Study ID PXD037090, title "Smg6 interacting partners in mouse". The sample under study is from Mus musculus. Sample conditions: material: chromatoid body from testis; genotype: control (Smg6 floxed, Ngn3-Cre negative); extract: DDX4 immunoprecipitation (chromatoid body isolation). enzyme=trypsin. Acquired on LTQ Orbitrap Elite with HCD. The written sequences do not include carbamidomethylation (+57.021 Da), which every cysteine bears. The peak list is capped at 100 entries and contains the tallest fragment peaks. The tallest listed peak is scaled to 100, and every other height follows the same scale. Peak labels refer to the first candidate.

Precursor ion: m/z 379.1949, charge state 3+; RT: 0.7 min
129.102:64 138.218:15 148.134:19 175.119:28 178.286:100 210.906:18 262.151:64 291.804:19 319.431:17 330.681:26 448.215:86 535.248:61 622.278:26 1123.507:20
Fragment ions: b2^2 = 129.102, y1 = 175.119, y2 = 262.151, y4 = 448.215, y5 = 535.248, y6 = 622.278
Call: KKQESSGESR
Reliability: 99%
Formula: C44H78N16O19 | Theoretical neutral mass: 1134.5629 Da | Precursor mass error: -0.0 ppm | Matched intensity: 59% | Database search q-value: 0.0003 | Species: Mus musculus | Order not fixed by the main ion series: Q3-E4, G7-E8